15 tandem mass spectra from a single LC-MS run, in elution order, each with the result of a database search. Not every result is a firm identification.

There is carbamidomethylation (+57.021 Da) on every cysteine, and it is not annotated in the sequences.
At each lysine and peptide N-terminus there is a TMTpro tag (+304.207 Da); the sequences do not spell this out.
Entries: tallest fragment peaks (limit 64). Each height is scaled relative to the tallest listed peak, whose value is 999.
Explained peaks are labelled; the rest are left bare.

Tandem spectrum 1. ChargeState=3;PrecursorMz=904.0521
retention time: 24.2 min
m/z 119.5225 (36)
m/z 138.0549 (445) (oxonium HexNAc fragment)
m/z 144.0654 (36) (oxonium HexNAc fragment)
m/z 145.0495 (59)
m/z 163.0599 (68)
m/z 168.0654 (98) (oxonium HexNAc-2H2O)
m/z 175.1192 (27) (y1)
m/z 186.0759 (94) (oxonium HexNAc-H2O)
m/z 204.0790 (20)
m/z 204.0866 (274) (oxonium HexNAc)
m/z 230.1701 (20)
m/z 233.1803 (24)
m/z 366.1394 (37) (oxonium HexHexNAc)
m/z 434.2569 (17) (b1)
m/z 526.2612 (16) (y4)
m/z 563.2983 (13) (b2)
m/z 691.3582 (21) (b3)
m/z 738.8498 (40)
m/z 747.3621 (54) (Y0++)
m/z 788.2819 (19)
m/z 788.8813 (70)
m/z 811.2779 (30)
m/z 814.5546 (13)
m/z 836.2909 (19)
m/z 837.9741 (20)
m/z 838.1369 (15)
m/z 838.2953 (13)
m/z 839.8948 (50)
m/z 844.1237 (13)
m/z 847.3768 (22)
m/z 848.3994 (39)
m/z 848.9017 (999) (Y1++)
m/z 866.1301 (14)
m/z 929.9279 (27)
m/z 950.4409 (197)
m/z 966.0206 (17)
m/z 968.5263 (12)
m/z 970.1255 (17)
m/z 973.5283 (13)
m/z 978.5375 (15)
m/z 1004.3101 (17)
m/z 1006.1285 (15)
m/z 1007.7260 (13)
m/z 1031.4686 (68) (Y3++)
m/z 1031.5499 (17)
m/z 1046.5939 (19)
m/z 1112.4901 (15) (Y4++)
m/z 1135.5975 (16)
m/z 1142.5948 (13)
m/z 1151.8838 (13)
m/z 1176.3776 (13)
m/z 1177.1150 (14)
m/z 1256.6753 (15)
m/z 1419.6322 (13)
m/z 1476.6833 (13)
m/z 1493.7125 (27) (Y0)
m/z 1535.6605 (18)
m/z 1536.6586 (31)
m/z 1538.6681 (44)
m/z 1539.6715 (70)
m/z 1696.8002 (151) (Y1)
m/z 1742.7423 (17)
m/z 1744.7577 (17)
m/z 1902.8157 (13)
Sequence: EEQYN[+1216.4229]STYR
Reliability: fairly high, 90%
Calculated mass: 2709.1347 Da; Bonds covered: 5 of 8; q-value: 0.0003

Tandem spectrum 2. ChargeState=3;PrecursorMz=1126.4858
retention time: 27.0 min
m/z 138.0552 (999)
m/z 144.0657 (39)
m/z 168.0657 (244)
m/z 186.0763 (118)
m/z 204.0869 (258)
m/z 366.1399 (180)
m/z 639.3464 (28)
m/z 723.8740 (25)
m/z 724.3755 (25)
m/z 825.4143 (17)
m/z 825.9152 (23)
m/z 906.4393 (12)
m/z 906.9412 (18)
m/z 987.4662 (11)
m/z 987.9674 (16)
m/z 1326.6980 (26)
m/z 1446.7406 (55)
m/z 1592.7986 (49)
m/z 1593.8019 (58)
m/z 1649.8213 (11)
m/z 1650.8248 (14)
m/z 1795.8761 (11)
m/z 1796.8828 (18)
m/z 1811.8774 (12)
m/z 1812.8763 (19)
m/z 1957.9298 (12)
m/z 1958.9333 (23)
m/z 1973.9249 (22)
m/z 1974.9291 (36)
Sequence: unidentified

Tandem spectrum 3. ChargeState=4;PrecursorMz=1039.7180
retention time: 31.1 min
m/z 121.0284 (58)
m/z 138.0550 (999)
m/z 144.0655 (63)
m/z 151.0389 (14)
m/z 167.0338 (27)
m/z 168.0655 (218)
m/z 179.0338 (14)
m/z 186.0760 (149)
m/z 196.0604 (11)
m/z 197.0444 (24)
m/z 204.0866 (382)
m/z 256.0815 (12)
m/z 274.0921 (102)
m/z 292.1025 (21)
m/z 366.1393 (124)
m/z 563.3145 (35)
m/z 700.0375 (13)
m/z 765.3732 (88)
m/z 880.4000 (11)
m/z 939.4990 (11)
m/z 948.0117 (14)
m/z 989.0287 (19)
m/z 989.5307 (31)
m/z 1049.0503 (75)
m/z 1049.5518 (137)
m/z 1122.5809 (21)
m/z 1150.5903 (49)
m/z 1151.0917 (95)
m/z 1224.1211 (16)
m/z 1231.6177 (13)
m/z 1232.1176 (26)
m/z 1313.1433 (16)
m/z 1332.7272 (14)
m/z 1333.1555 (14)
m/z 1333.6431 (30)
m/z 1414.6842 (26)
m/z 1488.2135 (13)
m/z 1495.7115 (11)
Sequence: no peptide assigned

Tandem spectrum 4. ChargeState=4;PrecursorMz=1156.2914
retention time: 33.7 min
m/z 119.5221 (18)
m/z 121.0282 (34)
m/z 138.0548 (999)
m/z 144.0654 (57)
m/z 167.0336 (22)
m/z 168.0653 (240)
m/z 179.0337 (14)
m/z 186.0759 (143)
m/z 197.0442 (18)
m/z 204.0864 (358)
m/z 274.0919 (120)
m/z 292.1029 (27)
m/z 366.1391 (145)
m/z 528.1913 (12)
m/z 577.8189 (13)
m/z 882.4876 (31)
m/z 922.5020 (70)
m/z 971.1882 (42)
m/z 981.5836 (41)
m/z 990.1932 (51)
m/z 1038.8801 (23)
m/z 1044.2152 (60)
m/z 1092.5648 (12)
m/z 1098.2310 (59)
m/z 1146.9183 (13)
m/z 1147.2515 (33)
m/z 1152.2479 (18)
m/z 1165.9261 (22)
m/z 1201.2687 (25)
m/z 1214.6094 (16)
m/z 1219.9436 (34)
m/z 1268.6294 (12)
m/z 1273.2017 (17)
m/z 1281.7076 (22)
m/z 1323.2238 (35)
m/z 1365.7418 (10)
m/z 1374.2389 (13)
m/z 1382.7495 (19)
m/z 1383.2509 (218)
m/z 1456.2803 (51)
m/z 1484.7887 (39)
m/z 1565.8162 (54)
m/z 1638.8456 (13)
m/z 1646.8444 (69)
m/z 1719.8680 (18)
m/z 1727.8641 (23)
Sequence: no confident match

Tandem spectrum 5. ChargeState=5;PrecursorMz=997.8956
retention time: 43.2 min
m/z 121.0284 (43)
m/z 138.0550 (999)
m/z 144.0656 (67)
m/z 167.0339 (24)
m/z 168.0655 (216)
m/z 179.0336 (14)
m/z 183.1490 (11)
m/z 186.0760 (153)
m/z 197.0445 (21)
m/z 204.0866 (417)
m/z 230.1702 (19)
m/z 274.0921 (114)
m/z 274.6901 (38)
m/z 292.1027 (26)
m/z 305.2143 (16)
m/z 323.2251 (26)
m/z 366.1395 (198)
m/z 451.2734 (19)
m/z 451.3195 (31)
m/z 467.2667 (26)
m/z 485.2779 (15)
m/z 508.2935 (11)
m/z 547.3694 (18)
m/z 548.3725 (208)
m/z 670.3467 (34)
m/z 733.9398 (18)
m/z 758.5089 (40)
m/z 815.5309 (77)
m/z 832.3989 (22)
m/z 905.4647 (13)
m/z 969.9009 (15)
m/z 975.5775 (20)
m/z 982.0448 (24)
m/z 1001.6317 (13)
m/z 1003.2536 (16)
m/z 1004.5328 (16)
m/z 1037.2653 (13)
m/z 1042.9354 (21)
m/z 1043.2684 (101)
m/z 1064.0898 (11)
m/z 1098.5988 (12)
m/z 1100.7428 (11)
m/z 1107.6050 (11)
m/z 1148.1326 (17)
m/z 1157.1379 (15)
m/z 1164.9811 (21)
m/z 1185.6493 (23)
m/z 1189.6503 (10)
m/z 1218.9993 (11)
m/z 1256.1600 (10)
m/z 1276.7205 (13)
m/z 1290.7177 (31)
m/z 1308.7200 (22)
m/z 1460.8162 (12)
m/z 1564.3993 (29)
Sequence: no peptide assigned

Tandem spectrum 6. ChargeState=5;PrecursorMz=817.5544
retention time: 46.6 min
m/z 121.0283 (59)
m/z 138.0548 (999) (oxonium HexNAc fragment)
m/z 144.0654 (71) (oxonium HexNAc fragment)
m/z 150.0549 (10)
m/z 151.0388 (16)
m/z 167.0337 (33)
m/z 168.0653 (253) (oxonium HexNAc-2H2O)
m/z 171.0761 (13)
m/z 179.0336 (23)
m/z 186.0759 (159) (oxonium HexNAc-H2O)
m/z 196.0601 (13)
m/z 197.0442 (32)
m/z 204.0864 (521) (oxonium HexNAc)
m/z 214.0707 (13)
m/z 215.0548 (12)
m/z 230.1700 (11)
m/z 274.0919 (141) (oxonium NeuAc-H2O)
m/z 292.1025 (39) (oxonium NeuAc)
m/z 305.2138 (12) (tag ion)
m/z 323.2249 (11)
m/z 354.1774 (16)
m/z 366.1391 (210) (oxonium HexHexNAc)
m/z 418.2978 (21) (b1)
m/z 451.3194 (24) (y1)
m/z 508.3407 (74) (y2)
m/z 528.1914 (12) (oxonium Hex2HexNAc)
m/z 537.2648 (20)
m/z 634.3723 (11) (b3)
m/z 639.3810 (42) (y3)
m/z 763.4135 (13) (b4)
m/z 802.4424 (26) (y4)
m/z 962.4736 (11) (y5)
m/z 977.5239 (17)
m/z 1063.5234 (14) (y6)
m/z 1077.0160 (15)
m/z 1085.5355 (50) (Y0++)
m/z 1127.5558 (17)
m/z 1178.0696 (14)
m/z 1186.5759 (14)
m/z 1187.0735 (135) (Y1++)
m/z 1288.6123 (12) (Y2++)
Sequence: ISEEN[+1913.6770]ETTCYMGK
Reliability: fairly high, 90%
Calculated mass: 4082.7349 Da; Bonds covered: 9 of 12; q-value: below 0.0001; Protein: Complement factor H (CFH, P08603)

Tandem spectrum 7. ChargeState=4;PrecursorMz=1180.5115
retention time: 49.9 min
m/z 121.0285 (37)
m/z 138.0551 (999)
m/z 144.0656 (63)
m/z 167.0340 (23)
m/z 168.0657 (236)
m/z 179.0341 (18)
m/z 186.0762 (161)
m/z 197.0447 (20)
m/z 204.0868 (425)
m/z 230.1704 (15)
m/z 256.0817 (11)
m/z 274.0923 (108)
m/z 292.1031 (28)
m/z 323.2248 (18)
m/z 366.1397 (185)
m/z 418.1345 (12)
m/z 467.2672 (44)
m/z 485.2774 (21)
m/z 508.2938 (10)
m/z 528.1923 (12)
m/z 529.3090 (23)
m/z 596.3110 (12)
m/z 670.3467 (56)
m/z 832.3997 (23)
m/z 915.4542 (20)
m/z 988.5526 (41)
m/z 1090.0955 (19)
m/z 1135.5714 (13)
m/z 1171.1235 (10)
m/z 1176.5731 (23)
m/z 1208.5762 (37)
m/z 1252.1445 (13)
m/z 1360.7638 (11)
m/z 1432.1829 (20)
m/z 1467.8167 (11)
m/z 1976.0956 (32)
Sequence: no confident match

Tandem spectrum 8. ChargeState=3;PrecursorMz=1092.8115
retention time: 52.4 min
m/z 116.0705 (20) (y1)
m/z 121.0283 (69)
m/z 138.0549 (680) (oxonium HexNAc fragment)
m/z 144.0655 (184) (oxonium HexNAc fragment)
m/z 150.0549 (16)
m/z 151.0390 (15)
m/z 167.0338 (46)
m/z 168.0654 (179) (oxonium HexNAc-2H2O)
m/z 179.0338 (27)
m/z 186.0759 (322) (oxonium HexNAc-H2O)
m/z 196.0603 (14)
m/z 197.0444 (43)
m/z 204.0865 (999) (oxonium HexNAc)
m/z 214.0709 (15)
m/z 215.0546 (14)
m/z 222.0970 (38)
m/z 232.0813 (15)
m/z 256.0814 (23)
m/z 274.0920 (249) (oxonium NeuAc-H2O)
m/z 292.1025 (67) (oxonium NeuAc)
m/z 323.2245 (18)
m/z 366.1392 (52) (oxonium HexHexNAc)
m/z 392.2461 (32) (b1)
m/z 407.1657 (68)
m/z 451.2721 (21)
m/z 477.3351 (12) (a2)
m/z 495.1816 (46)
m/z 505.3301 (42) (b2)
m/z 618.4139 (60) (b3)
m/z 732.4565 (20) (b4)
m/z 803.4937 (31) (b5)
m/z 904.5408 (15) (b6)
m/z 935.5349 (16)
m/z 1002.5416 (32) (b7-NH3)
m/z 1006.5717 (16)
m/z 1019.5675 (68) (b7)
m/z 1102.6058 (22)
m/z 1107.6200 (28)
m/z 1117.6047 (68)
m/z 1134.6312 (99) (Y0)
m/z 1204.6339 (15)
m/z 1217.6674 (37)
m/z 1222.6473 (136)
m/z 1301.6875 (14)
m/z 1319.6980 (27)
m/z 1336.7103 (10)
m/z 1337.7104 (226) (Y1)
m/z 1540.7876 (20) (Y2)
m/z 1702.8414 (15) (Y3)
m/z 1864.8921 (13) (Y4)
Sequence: SIINATDP with an N-glycan of about 2142 Da, composition not settled
Reliability: fairly high, 90%

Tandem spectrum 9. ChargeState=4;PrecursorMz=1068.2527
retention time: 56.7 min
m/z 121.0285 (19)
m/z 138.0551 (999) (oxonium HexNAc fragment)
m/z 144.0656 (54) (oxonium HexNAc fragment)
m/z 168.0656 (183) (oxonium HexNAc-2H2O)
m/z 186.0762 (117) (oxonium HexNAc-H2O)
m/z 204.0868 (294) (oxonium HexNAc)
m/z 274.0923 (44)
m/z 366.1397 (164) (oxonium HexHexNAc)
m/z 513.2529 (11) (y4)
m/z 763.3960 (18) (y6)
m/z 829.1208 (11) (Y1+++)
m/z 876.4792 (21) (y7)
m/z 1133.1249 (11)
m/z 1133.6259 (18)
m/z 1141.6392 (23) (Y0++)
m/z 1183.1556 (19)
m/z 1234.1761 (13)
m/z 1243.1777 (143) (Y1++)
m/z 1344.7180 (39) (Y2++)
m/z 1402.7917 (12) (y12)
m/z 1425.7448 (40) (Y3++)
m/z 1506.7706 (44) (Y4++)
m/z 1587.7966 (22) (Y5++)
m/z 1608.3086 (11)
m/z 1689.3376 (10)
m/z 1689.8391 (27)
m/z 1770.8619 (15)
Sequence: NSFN[+1987.7138]ISNLLVLHLSHNR
Reliability: fairly high, 90%
Calculated mass: 4268.9754 Da; Bonds covered: 4 of 16; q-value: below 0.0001; Protein: Prolargin (PRELP, P51888)

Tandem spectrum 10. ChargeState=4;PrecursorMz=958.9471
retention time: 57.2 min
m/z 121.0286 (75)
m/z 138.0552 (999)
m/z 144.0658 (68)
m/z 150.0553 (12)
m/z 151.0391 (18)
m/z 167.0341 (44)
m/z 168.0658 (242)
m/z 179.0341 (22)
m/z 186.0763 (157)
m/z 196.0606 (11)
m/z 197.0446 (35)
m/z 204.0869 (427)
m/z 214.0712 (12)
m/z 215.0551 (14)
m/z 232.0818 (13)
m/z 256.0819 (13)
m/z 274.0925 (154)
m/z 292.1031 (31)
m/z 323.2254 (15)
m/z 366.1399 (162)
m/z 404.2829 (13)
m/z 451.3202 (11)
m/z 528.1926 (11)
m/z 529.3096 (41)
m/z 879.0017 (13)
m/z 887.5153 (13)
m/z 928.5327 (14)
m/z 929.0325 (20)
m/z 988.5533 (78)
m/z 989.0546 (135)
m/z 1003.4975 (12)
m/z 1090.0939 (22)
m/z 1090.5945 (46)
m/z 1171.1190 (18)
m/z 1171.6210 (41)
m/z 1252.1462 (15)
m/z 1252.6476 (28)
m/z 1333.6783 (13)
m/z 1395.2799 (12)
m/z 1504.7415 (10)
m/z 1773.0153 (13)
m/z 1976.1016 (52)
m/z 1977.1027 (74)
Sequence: not identified

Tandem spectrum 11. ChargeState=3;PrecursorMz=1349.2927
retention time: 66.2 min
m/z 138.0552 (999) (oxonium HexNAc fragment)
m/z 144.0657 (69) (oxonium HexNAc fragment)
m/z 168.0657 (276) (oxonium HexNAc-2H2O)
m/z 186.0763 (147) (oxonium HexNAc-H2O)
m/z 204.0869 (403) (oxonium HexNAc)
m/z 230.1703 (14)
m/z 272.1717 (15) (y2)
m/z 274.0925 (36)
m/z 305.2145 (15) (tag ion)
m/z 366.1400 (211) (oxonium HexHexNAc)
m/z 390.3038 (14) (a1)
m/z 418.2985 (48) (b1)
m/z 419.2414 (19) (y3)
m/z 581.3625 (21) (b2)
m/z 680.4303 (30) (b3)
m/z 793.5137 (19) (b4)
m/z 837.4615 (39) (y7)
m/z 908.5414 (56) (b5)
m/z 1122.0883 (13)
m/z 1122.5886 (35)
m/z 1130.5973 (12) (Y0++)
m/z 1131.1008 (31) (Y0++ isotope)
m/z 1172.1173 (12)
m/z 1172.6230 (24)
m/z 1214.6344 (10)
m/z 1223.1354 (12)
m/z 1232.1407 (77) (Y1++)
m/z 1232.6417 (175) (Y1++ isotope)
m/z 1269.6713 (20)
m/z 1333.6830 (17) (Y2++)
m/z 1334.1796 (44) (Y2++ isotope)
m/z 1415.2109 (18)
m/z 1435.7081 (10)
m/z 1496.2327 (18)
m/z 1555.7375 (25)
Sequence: IYVLDGTQNDTAFVFPR plus an N-glycan near 1785 Da; its composition is open, taking the precursor as the M+1 isotope peak
Reliability: fairly high, 90%

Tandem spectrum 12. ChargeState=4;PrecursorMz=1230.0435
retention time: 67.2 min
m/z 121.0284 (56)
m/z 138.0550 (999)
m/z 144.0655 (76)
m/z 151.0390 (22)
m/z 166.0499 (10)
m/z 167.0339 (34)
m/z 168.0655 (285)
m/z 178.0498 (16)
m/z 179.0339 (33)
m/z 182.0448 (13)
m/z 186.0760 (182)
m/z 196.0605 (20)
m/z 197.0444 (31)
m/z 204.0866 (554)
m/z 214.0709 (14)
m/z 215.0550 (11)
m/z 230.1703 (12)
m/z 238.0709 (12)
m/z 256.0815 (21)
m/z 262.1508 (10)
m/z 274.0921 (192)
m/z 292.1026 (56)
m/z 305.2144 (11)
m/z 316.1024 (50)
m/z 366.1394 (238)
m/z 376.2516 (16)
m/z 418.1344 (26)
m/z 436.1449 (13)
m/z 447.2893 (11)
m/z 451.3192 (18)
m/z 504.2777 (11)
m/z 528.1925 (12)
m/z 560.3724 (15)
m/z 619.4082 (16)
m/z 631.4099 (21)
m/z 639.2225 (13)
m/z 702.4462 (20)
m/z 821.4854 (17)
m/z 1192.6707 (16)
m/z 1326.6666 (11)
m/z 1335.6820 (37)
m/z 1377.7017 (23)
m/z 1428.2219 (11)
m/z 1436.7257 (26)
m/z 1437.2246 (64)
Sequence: unknown

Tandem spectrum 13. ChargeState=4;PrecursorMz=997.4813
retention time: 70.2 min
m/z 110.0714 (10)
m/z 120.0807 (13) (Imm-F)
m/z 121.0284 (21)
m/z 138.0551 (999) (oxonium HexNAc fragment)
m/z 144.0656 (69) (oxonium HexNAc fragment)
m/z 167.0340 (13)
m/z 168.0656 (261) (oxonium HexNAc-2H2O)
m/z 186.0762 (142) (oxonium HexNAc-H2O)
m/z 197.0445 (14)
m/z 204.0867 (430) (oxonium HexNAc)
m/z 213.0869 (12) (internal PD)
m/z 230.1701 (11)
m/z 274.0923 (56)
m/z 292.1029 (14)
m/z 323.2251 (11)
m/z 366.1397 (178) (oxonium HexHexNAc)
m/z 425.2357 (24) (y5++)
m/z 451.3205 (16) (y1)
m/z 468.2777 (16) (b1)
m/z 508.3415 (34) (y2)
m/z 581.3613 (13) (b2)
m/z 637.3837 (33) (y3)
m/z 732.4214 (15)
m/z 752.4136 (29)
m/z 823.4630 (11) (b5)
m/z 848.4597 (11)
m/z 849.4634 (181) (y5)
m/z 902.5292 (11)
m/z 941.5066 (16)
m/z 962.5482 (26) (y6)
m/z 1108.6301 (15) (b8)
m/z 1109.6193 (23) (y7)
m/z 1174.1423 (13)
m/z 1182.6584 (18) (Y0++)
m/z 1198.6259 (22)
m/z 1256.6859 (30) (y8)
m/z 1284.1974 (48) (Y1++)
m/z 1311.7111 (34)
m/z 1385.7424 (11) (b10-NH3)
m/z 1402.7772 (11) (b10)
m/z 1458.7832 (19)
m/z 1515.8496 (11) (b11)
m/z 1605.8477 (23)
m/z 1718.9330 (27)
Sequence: YLGNATAIFFLPDEGK with an N-glycan of about 1623 Da, composition not settled
Reliability: fairly high, 90%

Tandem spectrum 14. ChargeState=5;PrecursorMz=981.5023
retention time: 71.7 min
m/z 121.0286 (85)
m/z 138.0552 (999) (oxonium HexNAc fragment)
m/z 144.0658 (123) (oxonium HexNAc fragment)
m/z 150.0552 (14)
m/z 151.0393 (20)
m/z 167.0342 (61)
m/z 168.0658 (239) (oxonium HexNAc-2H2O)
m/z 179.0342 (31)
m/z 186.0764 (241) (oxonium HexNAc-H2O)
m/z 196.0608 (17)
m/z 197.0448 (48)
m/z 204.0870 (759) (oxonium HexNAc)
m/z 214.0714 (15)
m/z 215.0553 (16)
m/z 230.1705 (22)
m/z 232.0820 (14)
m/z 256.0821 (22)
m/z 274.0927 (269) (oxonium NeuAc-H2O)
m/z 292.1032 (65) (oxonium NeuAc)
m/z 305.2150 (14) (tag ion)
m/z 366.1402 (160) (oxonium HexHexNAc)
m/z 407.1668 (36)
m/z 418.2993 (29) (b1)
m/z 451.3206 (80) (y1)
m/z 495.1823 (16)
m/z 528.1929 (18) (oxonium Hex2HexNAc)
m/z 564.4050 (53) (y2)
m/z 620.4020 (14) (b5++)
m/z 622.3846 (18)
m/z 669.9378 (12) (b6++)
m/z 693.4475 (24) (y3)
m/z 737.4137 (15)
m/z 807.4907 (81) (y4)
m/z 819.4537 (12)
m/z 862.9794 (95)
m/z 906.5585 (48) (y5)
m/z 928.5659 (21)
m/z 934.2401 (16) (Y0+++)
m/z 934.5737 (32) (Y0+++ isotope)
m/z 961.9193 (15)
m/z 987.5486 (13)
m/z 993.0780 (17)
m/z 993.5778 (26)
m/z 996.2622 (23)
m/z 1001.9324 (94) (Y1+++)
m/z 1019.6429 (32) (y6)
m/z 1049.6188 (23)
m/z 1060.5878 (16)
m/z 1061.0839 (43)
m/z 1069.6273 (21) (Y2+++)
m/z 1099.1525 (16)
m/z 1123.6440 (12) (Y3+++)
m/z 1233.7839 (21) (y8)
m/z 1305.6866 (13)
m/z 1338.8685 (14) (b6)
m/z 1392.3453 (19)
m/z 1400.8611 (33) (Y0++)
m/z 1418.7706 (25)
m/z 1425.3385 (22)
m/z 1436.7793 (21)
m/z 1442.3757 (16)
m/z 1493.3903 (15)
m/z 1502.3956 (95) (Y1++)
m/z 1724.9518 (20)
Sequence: IFLKEVN[+2100.7615]DTLLVNELK picked at isotope +2
Reliability: fairly high, 90%
Calculated mass: 4900.4546 Da; Bonds covered: 10 of 15; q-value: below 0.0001; Protein: Periostin (POSTN, Q15063)

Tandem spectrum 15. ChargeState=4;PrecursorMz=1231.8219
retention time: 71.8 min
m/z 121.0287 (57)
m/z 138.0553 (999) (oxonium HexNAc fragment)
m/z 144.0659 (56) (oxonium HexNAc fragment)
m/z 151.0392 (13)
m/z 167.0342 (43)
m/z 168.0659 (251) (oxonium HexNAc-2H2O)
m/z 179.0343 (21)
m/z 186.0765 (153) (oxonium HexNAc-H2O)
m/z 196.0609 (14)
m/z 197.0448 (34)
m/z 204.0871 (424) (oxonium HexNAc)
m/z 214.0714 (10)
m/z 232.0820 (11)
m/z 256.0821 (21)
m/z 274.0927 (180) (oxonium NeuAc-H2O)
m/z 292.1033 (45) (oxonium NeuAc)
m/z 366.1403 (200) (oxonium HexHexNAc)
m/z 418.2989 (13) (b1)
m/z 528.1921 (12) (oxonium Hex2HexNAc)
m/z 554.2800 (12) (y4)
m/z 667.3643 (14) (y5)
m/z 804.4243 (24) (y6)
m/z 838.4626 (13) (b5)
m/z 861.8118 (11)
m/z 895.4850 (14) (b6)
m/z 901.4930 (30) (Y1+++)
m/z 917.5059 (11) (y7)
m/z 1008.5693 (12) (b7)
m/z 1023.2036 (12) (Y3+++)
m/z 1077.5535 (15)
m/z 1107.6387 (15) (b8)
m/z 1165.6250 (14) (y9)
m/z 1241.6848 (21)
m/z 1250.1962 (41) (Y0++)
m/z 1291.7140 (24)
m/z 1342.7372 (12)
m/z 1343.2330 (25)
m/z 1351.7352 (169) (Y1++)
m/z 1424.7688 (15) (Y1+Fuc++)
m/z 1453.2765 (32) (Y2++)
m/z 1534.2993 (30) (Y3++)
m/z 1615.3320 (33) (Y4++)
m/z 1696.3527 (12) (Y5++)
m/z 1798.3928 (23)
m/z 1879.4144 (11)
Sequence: LGSFEGLVN[+2424.8671]LTFIHLQHNR
Reliability: fairly high, 90%
Calculated mass: 4923.2390 Da; Bonds covered: 10 of 18; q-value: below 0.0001; Protein: Lumican (LUM, P51884)

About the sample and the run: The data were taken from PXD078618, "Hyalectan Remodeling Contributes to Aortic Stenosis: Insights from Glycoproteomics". Sample origin: Homo sapiens. Recorded for this sample: material: aortic valve leaflet; extract: guanidine HCl extract, glycopeptide enriched (HILIC-Z); multiplexed groups: control valve, noncalcified and calcified regions of diseased valve, pooled reference. Proteolysis: trypsin. Acquisition details: instrument Orbitrap Ascend, fragmentation HCD.